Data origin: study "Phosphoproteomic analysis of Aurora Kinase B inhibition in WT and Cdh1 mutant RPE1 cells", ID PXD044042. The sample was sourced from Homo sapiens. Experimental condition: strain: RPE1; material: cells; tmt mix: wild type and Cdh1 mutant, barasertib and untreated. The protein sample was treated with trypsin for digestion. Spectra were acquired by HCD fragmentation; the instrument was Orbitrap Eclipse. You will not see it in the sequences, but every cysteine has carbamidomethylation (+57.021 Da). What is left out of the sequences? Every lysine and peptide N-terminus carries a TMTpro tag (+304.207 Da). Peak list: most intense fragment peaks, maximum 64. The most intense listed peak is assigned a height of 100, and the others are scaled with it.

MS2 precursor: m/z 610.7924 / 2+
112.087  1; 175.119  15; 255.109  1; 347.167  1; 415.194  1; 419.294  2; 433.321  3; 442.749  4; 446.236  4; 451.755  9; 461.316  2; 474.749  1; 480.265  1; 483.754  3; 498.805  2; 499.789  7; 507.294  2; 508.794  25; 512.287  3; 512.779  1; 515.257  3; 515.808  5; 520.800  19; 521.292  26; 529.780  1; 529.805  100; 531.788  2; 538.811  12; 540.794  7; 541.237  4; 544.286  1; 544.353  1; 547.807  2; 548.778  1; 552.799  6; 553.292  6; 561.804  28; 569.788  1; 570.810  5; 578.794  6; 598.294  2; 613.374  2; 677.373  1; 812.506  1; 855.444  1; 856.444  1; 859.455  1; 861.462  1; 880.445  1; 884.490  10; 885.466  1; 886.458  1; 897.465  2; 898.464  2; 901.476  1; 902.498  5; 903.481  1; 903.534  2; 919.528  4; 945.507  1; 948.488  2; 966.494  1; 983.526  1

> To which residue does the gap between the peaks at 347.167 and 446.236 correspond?
The gap is 99.069, which matches valine (V), residue mass 99.068.

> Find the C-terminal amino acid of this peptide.
Arginine (R)

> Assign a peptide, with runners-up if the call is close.
RM[Oxidation]S[Phospho]VGDR (firm, 99%)

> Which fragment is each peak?
112.087 → imm. R-NH3
175.119 → y1
347.167 → y3
433.321 → a1
446.236 → y4
461.316 → b1
474.749 → b6-H3PO4^2
515.257 → y5-H3PO4
544.353 → b2-CH4SO
561.804 → parent-H3PO4^2
578.794 → parent-CH4SO^2
677.373 → b3-H3PO4
948.488 → b6-H3PO4

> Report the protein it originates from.
Tensin-1 (TNS1, Q9HBL0), residues 1495 to 1501.

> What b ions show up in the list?
b1.

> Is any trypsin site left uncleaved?
Missed cleavages: 1; C-terminal to R1.

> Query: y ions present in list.
y1, y3 and y4.